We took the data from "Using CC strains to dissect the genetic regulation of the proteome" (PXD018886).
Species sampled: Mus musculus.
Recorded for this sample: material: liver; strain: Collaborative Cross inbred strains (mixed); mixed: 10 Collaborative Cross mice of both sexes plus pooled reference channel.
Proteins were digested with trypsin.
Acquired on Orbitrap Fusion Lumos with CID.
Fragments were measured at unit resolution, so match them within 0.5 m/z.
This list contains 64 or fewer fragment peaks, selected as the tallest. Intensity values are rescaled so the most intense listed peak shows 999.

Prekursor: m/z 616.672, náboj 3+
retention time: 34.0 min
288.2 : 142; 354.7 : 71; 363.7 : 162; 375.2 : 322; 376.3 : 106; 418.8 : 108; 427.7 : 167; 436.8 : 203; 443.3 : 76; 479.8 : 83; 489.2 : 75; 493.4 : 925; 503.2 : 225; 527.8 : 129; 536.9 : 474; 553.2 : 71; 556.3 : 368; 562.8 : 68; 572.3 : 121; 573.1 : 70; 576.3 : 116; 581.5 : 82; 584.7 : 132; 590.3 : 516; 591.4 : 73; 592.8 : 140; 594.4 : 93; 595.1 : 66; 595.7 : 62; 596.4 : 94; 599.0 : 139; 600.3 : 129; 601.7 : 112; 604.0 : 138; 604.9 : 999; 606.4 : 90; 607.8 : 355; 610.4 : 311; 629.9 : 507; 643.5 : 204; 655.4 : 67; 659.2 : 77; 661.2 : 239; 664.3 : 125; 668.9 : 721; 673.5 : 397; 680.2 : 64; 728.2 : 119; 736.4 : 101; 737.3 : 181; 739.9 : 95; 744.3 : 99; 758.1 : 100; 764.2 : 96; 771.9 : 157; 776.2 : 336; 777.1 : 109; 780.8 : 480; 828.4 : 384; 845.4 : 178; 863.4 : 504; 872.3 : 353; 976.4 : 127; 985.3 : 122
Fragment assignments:
288.2 → y2
375.2 → y3
376.3 → y3 13C
443.3 → b2
489.2 → y9^2
493.4 → b7^2
503.2 → y4
527.8 → b8-H2O^2
536.9 → b8^2
553.2 → y10^2
556.3 → b3
572.3 → y5-H2O
590.3 → y5
591.4 → y5 13C
594.4 → b9^2 or y11-H2O^2
629.9 → b10^2
643.5 → b4
661.2 → y6
664.3 → b11-H2O^2
673.5 → b11^2
737.3 → b12^2
744.3 → b5
771.9 → b13-H2O^2
776.2 → y7
777.1 → y7 13C
780.8 → b13^2
828.4 → b14-H2O^2
863.4 → y8
872.3 → b6
976.4 → y9
Best candidate: [TMT6plex]-NVLSTQLSDASQSLR (very strong)
Molecular formula: C74[13C]4H135N22[15N]O28 | Backbone bonds with an ion: 12 of 14 | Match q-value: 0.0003 | Protein match: Golgb1 protein (Golgb1, B2RWW2) | Organism: Mus musculus | Measured neutral mass: 1846.994 Da | Residues the ladder does not order: N1-V2, L14-R15